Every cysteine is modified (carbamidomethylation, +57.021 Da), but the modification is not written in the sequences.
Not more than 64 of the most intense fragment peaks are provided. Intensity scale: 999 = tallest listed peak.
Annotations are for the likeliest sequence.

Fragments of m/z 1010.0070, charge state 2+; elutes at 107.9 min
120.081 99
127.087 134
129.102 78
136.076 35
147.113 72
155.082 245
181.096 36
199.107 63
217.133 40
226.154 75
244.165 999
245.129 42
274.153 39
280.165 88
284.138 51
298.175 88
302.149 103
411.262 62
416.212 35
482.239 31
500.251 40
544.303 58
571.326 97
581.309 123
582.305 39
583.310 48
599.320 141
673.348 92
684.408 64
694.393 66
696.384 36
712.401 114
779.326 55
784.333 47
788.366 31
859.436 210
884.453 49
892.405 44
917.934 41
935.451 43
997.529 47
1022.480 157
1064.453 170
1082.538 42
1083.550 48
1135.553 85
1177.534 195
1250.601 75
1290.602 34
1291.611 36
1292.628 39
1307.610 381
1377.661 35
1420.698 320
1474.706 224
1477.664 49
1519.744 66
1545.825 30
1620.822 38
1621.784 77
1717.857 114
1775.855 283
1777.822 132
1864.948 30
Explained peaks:
imm(F)	120.081
a2+	127.087
y1-H2O+	129.102
y1+	147.113
b2+	155.082
PT-H2O internal	181.096
PT internal	199.107
PF-CO internal	217.133
y2-H2O+	226.154
y2+	244.165
PF internal	245.129
a3+	274.153
PTV-H2O internal	280.165
b3-H2O+	284.138
PTV internal	298.175
b3+	302.149
PTVL internal	411.262
y4+	416.212
b5-H2O+	482.239
b5+	500.251
y5+	544.303
a6+	571.326
b6-H2O+	581.309
PTVLGD internal	583.310
b6+	599.320
y6+	673.348
a7+	684.408
b7-H2O+	694.393
b7+	712.401
y7+	788.366
y16++	859.436
b9+	884.453
y8+	935.451
b10+	997.529
y9+	1022.480
y10+	1135.553
y11+	1250.601
y12-NH3+	1290.602
y12-NH3+ isotope	1291.611
y12+	1307.610
y13+	1420.698
y14+	1519.744
y15+	1620.822
y16+	1717.857
b17+	1775.855
y17+	1864.948
Top hit: GPFPTVLGDISFDEKGDPK - very strong
Elemental formula: C92H139N21O30; Calculated mass: 2017.9997 Da; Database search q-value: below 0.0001; Measured neutral mass: 2017.999 Da

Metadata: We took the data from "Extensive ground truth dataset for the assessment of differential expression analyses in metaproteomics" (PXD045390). Cleaved with trypsin. Mass spectrometer: Orbitrap Exploris 480. Fragmentation method: HCD.